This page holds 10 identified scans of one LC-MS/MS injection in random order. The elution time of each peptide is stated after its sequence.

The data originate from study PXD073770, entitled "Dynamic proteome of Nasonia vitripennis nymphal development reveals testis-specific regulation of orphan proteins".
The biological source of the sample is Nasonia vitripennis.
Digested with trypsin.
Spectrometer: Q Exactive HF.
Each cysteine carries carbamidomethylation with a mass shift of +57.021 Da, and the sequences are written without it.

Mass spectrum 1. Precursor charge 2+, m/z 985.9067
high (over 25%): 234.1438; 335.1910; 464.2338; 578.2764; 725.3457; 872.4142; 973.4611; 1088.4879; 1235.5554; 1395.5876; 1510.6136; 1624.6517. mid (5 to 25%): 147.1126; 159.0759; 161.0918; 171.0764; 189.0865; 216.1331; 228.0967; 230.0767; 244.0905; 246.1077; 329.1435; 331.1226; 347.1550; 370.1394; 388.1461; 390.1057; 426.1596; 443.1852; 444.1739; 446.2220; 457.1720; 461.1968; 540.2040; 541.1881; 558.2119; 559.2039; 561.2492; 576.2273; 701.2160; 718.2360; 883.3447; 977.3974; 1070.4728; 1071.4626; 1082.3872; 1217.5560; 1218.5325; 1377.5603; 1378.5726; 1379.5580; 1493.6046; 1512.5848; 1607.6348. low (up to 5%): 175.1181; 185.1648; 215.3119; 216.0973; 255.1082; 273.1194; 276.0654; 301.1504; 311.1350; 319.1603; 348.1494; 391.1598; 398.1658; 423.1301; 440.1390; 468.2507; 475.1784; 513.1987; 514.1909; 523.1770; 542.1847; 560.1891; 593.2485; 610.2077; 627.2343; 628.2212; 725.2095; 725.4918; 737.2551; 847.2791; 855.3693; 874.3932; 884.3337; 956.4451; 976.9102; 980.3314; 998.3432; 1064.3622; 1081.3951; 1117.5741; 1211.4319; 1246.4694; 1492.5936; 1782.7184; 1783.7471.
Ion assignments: 147.1126 is y1 +K, 234.1438 is y2 +S, 335.1910 is y3 +T, 464.2338 is y4 +E, 578.2764 is y5 +N, 725.3457 is y6 +F, 872.4142 is y7 +F, 973.4611 is y8 +T, 1088.4879 is y9 +D, 1235.5554 is y10 +F, 1395.5876 is y11 +C, 1510.6136 is y12 +D, 1624.6517 is y13 +N, 1782.7184 is y15 +GT, 189.0865 is b2 +TS, 246.1077 is b3 +G, 347.1550 is b4 +T, 461.1968 is b5 +N, 576.2273 is b6 +D, 998.3432 is b9 +CFD, 1246.4694 is b11 +TF, 216.1331 is y2-18, 446.2220 is y4-18, 561.2492 is y5-17, 1070.4728 is y9-18, 1071.4626 is y9-17, 1217.5560 is y10-18, 1218.5325 is y10-17, 1492.5936 is y12-18, 1607.6348 is y13-17, 883.3447 is y15-17^2+, 171.0764 is b2-18, 228.0967 is b3-18, 329.1435 is b4-18, 443.1852 is b5-18, 444.1739 is b5-17, 558.2119 is b6-18, 559.2039 is b6-17, 980.3314 is b9-18, 1081.3951 is b10-18, 161.0918 is a2, 319.1603 is a4, 977.3974 is precursor-17^2+, 159.0759 is GT internal, 216.0973 is TN internal, 230.0767 is ND internal, 244.0905 is NE internal, 255.1082 is GTN-18 internal, 273.1194 is GTN internal, 276.0654 is DC internal, 331.1226 is TND internal, 388.1461 is GTND internal, 390.1057 is NDC internal, 391.1598 is FNE internal, 423.1301 is DCF internal
Putative IDs:
#1 TSGTNDCFDTFFNETSK 0.99
RT (min): 71.1

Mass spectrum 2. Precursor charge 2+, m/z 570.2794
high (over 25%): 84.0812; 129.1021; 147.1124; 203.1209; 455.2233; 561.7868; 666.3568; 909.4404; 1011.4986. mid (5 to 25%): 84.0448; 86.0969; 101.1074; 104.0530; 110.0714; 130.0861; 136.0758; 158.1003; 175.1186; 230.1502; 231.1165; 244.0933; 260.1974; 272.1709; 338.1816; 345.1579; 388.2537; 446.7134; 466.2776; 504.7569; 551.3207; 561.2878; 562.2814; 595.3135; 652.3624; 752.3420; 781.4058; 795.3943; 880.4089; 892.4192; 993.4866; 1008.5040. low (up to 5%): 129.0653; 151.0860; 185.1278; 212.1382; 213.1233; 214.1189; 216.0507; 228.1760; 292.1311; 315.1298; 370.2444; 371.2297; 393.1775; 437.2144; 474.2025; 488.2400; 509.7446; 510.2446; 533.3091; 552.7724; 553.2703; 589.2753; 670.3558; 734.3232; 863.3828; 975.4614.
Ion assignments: 175.1186 is y1 +R, 338.1816 is y2 +Y, 466.2776 is y3 +K, 595.3135 is y4 +E, 666.3568 is y5 +A, 795.3943 is y6 +E, 909.4404 is y7 +N, 455.2233 is y7^2+, 1008.5040 is y8 +V, 504.7569 is y8^2+, 231.1165 is b2 +MV, 345.1579 is b3 +N, 474.2025 is b4 +E, 892.4192 is y7-17, 446.7134 is y7-17^2+, 393.1775 is b7-17^2+, 203.1209 is a2, 214.1189 is VN internal, 244.0933 is NE internal, 315.1298 is NEA internal, 84.0448 is E-18 immonium, 84.0812 is K-17 immonium, 101.1074 is K immonium, 104.0530 is M immonium, 136.0758 is Y immonium
Putative IDs:
#1 MVNEAEKYR 0.99
Probably mixed in: KTEETYQLK, charge 2, m/z 570.30; its peaks: 147.1124 is y1, 230.1502 is b2, 260.1974 is y2, 388.2537 is y3, 551.3207 is y4, 652.3624 is y5, 752.3420 is b6, 781.4058 is y6, 880.4089 is b7, 993.4866 is b8, 1011.4986 is y8
RT (min): 16.6

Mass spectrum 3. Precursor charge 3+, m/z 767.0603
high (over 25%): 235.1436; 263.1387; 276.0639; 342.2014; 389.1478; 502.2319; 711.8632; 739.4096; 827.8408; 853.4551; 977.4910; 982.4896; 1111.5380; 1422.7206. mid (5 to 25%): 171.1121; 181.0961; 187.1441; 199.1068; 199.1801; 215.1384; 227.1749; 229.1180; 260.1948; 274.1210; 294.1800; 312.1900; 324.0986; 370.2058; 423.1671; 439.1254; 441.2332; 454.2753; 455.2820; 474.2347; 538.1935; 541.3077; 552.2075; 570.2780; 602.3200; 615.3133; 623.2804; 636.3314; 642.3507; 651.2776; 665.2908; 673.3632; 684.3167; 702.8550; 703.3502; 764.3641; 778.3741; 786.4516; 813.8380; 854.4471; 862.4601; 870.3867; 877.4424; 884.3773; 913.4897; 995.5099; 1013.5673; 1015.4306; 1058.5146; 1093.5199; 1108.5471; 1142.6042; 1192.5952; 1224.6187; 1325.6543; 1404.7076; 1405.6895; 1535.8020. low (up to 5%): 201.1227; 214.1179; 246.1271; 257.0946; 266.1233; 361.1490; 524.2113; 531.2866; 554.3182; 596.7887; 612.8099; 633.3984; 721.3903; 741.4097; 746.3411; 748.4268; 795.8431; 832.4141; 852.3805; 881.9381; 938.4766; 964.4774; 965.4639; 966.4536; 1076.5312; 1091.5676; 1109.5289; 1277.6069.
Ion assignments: 260.1948 is y2 +LK, 454.2753 is y4 +GH, 541.3077 is y5 +S, 642.3507 is y6 +T, 739.4096 is y7 +P, 370.2058 is y7^2+, 853.4551 is y8 +N, 982.4896 is y9 +E, 1111.5380 is y10 +E, 1224.6187 is y11 +L, 612.8099 is y11^2+, 1325.6543 is y12 +T, 1422.7206 is y13 +P, 711.8632 is y13^2+, 1535.8020 is y14 +L, 263.1387 is b2 +VY, 423.1671 is b3 +C, 538.1935 is b4 +D, 651.2776 is b5 +L, 764.3641 is b6 +I, 877.4424 is b7 +L, 721.3903 is y7-18, 964.4774 is y9-18, 965.4639 is y9-17, 1093.5199 is y10-18, 1404.7076 is y13-18, 1405.6895 is y13-17, 702.8550 is y13-18^2+, 703.3502 is y13-17^2+, 746.3411 is b6-18, 235.1436 is a2, 623.2804 is a5, 171.1121 is PT-28 internal, 181.0961 is PT-18 internal, 187.1441 is TL-28 internal, 199.1068 is PT internal, 199.1801 is LI-28 internal, 201.1227 is DL-28 internal, 215.1384 is TL internal, 227.1749 is LI internal, 229.1180 is DL internal, 276.0639 is CD internal, 294.1800 is LPT-18 internal, 312.1900 is LPT internal, 324.0986 is YC internal, 342.2014 is DLI internal, 389.1478 is CDL internal, 439.1254 is YCD internal, 441.2332 is PTLE internal, 455.2820 is DLIL internal, 502.2319 is CDLI internal, 552.2075 is YCDL internal, 570.2780 is PTLEE internal, 684.3167 is PTLEEN internal
Putative IDs:
#1 VYCDLILPTLEENPTSGHLK 0.99
Probably mixed in: YTQENLLAALQDR, charge 2, m/z 767.90; its peaks: 531.2866 is y4, 602.3200 is y5, 673.3632 is y6, 1013.5673 is y9, 1142.6042 is y10
RT (min): 74.4

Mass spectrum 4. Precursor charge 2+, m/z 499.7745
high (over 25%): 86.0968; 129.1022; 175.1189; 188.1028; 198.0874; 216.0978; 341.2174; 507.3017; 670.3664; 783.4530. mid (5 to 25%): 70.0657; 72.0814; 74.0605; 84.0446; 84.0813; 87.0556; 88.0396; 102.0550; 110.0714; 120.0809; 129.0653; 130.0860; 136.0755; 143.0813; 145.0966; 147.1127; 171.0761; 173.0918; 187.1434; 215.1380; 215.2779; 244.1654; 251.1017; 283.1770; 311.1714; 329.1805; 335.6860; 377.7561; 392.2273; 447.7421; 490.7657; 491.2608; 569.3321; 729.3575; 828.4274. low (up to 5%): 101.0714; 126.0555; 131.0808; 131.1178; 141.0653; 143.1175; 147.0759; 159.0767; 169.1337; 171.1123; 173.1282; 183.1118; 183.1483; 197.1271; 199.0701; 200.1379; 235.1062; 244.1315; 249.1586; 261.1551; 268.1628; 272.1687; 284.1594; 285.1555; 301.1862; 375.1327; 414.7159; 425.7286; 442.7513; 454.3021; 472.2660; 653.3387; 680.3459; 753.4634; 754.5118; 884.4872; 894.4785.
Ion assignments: 175.1189 is y1 +R, 507.3017 is y4 +GFK, 670.3664 is y5 +Y, 335.6860 is y5^2+, 783.4530 is y6 +I, 392.2273 is y6^2+, 884.4872 is y7 +T, 442.7513 is y7^2+, 216.0978 is b2 +NT, 329.1805 is b3 +I, 653.3387 is y5-17, 198.0874 is b2-18, 199.0701 is b2-17, 311.1714 is b3-18, 87.0556 is a1, 188.1028 is a2, 301.1862 is a3, 490.7657 is precursor-18^2+, 491.2608 is precursor-17^2+, 187.1434 is TI-28 internal, 197.1271 is TI-18 internal, 215.1380 is TI internal, 74.0605 is T immonium, 84.0813 is K-17 immonium, 86.0968 is L/I immonium, 120.0809 is F immonium, 136.0755 is Y immonium
Putative IDs:
#1 NTIYGFKR 0.99
Probably mixed in: TAVCDIPPK, charge 2, m/z 500.76; its peaks: 147.1127 is y1, 173.0918 is b2, 244.1654 is y2, 341.2174 is y3, 454.3021 is y4, 729.3575 is y6, 828.4274 is y7
RT (min): 26.7

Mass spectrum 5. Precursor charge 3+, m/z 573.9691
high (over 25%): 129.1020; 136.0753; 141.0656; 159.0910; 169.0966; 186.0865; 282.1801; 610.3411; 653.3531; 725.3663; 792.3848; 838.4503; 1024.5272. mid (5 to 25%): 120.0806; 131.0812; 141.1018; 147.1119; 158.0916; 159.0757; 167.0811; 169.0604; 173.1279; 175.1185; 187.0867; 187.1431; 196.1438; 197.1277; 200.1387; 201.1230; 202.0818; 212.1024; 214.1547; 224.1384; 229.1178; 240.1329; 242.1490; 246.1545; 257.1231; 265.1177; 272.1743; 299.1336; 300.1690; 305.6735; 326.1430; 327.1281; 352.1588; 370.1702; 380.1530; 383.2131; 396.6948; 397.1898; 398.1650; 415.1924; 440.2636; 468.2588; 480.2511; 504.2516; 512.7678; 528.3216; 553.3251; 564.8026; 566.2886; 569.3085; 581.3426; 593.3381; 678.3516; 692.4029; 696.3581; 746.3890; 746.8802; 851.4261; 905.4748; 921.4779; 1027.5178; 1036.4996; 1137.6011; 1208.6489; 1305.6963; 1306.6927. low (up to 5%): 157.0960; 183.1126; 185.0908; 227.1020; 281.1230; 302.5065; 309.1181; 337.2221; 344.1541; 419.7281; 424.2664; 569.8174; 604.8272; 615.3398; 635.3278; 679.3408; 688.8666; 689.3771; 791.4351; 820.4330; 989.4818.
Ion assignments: 175.1185 is y1 +R, 246.1545 is y2 +A, 383.2131 is y3 +H, 610.3411 is y6 +GGI, 305.6735 is y6^2+, 725.3663 is y7 +D, 838.4503 is y8 +I, 419.7281 is y8^2+, 1024.5272 is y9 +W, 512.7678 is y9^2+, 1137.6011 is y10 +L, 569.3085 is y10^2+, 1208.6489 is y11 +A, 604.8272 is y11^2+, 1305.6963 is y12 +P, 653.3531 is y12^2+, 688.8666 is y13^2+ +A, 159.0757 is b2 +GT, 344.1541 is b4 +AN, 415.1924 is b5 +A, 696.3581 is b8 +PAL, 158.0916 is y1-17, 820.4330 is y8-18, 504.2516 is y9-17^2+, 141.0656 is b2-18, 212.1024 is b3-18, 326.1430 is b4-18, 327.1281 is b4-17, 398.1650 is b5-17, 678.3516 is b8-18, 679.3408 is b8-17, 131.0812 is a2, 141.1018 is AP-28 internal, 169.0966 is AP internal, 186.0865 is AN internal, 201.1230 is ID-28 internal, 229.1178 is ID internal, 240.1329 is APA internal, 257.1231 is ANA internal, 272.1743 is LW-28 internal, 282.1801 is PAL internal, 300.1690 is LW internal, 468.2588 is PALW internal, 581.3426 is PALWI internal, 159.0910 is W immonium, 1306.6927 is y12 isotope
Putative IDs:
#1 GTANAPALWIDGGIHAR 0.99
RT (min): 60.0

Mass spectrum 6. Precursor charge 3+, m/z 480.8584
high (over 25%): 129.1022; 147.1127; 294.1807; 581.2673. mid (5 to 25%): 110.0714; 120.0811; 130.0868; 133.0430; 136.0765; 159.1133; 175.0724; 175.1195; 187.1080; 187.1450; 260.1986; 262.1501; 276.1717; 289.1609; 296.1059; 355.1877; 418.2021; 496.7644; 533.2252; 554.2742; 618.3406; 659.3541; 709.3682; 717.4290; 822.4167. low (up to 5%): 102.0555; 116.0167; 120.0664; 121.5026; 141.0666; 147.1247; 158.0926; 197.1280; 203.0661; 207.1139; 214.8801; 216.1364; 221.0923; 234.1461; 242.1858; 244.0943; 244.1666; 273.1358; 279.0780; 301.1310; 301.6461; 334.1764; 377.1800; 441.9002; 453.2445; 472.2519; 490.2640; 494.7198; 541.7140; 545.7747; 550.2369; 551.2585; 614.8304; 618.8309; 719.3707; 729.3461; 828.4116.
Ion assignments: 175.1195 is y1 +R, 262.1501 is y2 +S, 377.1800 is y3 +D, 490.2640 is y4 +I, 494.7198 is y8^2+, 158.0926 is y1-17, 472.2519 is y4-18, 550.2369 is y9-18^2+, 133.0430 is a1, 296.1059 is a2, 102.0555 is E immonium, 110.0714 is H immonium, 136.0765 is Y immonium
Putative IDs:
#1 CYECNSHIDSR 0.99
Probably mixed in: DSKDSPVKYEGGR, charge 3, m/z 479.90; its peaks: 203.0661 is b2, 289.1609 is y3, 533.2252 is b5, 581.2673 is y5, 709.3682 is y6, 729.3461 is b7
RT (min): 14.9

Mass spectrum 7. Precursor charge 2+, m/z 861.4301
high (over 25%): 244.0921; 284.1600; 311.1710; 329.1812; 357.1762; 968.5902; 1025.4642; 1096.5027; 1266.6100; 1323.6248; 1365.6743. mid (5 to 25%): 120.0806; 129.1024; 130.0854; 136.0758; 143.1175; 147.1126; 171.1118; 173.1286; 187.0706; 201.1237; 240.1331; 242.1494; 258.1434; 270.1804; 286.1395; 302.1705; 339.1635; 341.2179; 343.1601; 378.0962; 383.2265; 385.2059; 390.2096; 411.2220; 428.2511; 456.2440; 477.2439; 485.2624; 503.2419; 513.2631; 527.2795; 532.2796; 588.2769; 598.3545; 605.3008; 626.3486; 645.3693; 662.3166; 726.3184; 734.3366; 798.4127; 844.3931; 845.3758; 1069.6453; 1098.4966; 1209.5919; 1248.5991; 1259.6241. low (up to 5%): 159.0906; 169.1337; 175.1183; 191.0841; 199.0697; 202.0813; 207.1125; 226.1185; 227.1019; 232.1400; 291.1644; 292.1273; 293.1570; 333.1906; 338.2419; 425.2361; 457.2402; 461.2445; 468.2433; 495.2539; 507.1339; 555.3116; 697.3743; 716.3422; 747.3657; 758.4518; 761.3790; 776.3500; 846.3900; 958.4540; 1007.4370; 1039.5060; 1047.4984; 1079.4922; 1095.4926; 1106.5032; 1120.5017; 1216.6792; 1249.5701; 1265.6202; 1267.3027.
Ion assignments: 147.1126 is y1 +K, 333.1906 is y2 +W, 390.2096 is y3 +G, 477.2439 is y4 +S, 605.3008 is y5 +Q, 734.3366 is y6 +E, 1025.4642 is y8 +YQ, 1096.5027 is y9 +A, 1209.5919 is y10 +L, 1266.6100 is y11 +G, 1365.6743 is y12 +V, 187.0706 is b2 +AD, 244.0921 is b3 +G, 357.1762 is b4 +I, 456.2440 is b5 +V, 513.2631 is b6 +G, 626.3486 is b7 +L, 129.1024 is y1-18, 130.0854 is y1-17, 588.2769 is y5-17, 844.3931 is y7-18, 845.3758 is y7-17, 1248.5991 is y11-18, 1249.5701 is y11-17, 339.1635 is b4-18, 495.2539 is b6-18, 329.1812 is a4, 428.2511 is a5, 598.3545 is a7, 143.1175 is GI-28 internal, 171.1118 is GI internal, 242.1494 is GLA internal, 270.1804 is GIV internal, 286.1395 is DGI internal, 292.1273 is YQ internal, 341.2179 is VGLA internal, 385.2059 is DGIV internal, 136.0758 is Y immonium, 159.0906 is W immonium
Putative IDs:
#1 ADGIVGLAYQEQSGWK 0.99
RT (min): 71.3

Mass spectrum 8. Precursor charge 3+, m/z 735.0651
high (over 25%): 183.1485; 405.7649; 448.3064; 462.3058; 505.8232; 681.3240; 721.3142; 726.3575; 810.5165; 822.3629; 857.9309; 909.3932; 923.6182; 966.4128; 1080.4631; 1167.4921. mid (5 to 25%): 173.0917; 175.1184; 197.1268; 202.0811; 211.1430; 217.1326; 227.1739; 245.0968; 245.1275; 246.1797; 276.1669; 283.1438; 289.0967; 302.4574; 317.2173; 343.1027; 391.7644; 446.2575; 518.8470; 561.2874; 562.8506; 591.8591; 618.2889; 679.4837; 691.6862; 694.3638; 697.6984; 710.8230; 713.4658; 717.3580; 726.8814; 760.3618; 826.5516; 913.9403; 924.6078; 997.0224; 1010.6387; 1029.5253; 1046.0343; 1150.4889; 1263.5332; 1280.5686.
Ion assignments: 246.1797 is y2 +VK, 317.2173 is y3 +A, 446.2575 is y4 +E, 561.2874 is y5 +D, 721.3142 is y6 +C, 822.3629 is y7 +T, 909.3932 is y8 +S, 966.4128 is y9 +G, 1080.4631 is y10 +N, 1167.4921 is y11 +S, 1280.5686 is y12 +L, 997.0224 is y18^2+, 211.1430 is b2 +IP, 810.5165 is b7, 405.7649 is b7^2+, 462.3058 is b8^2+ +I, 518.8470 is b9^2+ +L, 1263.5332 is y12-17, 183.1485 is a2, 197.1268 is PV internal, 202.0811 is SN internal, 217.1326 is PF-28 internal, 227.1739 is IL internal, 245.1275 is PF internal, 276.1669 is FK internal
Putative IDs:
#1 IPFKKPVILSNGSTCDEAVK 0.99
RT (min): 42.5

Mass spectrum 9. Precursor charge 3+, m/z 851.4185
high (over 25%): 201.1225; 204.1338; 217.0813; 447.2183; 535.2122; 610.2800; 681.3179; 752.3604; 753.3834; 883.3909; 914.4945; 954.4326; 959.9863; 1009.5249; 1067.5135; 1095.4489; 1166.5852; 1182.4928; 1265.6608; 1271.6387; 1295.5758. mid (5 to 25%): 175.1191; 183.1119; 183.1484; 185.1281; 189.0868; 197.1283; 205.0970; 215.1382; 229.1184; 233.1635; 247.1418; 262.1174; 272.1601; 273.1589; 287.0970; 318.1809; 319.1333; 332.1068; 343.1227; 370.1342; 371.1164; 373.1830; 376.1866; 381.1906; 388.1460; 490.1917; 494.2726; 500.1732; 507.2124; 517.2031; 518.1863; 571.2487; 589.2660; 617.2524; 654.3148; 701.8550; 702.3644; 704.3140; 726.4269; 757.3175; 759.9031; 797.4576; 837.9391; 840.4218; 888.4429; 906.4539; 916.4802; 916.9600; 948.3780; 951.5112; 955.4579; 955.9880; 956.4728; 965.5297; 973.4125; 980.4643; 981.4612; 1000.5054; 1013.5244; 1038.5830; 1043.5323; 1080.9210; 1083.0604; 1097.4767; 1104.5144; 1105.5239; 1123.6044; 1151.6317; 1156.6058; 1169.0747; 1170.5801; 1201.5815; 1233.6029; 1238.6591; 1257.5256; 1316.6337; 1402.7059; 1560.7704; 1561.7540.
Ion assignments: 204.1338 is y2 +GK, 447.2183 is y5 +GAD, 610.2800 is y6 +Y, 681.3179 is y7 +A, 752.3604 is y8 +A, 883.3909 is y9 +M, 954.4326 is y10 +A, 1067.5135 is y11 +L, 1166.5852 is y12 +V, 1265.6608 is y13 +V, 1402.7059 is y14 +H, 701.8550 is y14^2+, 1560.7704 is y16 +SA, 916.4802 is y19^2+ +SAL, 959.9863 is y20^2+ +S, 1009.5249 is y21^2+ +V, 1083.0604 is y22^2+ +F, 217.0813 is b2 +TD, 388.1460 is b4 +GN, 535.2122 is b5 +F, 1000.5054 is y21-18^2+, 370.1342 is b4-18, 371.1164 is b4-17, 517.2031 is b5-18, 518.1863 is b5-17, 617.2524 is b6-17, 189.0868 is a2, 183.1119 is LS-18 internal, 185.1281 is AL internal, 201.1225 is LS internal, 247.1418 is FV internal, 272.1601 is SAL internal, 287.0970 is DGN internal
Putative IDs:
#1 TDGNFVSSALSAHVVLAMAAYGADGK 0.99
Probably mixed in: GFGFLSFEDEDAVDR, charge 2, m/z 852.38; its peaks: 175.1191 is y1, 205.0970 is b2, 262.1174 is b3, 704.3140 is y6, 1095.4489 is y9, 1182.4928 is y10, 1295.5758 is y11
RT (min): 83.4

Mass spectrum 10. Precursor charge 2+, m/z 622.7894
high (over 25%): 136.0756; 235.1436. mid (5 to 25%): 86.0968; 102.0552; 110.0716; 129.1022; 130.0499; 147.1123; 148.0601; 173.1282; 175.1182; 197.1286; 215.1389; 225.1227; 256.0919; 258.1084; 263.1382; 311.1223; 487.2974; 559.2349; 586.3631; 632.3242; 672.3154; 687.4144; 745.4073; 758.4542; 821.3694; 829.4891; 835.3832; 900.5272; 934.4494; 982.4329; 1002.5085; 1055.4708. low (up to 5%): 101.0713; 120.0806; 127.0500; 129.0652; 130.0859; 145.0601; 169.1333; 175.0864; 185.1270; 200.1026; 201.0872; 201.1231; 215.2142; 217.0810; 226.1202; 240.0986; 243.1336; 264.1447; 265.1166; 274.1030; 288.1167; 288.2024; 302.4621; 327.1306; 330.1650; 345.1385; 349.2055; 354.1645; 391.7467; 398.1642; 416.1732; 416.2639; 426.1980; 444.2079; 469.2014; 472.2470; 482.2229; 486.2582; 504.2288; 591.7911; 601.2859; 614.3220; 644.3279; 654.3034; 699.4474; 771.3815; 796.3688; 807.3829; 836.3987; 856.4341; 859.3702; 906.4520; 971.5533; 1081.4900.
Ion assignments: 148.0601 is y1 +E, 311.1223 is y2 +Y, 796.3688 is y6, 982.4329 is y8 +AD, 263.1382 is b2 +YV, 821.3694 is b7, 934.4494 is b8 +I, 130.0499 is y1-18, 235.1436 is a2, 906.4520 is a8, 444.2079 is ADKE internal, 86.0968 is L/I immonium, 102.0552 is E immonium, 136.0756 is Y immonium
Putative IDs:
#1 YVADKEDIYE 0.99
RT (min): 36.9